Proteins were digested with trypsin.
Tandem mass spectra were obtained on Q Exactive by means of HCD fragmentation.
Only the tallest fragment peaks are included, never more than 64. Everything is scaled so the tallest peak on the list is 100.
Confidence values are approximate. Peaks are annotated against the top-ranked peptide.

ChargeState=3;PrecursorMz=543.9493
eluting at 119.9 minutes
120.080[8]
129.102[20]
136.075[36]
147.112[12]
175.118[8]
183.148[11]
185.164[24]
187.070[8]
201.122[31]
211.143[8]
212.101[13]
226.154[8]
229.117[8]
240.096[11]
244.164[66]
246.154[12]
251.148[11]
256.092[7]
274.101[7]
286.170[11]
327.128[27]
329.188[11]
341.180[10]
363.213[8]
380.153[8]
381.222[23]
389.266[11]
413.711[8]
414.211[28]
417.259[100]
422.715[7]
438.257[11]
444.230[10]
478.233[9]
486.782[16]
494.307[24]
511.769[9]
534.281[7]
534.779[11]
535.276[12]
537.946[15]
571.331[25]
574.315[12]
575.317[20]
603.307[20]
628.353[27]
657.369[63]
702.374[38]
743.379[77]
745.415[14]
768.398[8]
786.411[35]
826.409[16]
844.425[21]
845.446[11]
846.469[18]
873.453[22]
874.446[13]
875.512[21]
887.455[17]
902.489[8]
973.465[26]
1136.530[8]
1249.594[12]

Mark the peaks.
147.11 = y1 +K; 244.16 = y2 +P; 381.22 = y3 +H; 494.31 = y4 +L; 657.37 = y5 +Y; 329.19 = y5++; 786.41 = y6 +E; 887.46 = y7 +T; 444.23 = y7++; 417.26 = b3 +RIF; 571.33 = b5 +PG; 286.17 = b5++; 628.35 = b6 +G; 743.38 = b7 +D; 844.43 = b8 +T; 422.72 = b8++; 973.47 = b9 +E; 1136.53 = b10 +Y; 129.10 = y1-H2O; 226.15 = y2-H2O; 363.21 = y3-H2O; 768.40 = y6-H2O; 826.41 = b8-H2O; 413.71 = b8-H2O++; 478.23 = b9-H2O++; 389.27 = a3; 537.95 = parent-H2O+++; 212.10 = internal PGG; 251.15 = internal LH; 256.09 = internal GDT-H2O; 274.10 = internal GDT; 327.13 = internal PGGD; 414.21 = internal YLH; 120.08 = imm. F; 136.08 = imm. Y

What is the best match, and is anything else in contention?
RIFPGGDTEYLHPK
Match probability: 0.99
Close rivals: none found

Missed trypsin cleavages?
After R1; 1 in total.

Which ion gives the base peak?
The peak at m/z 417.259 is assigned to b3, which represents the first 3 residues (RIF), charge 1+.

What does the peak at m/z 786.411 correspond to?
What appears at m/z 786.411 is y6, namely the last 6 residues (EYLHPK), charge 1+.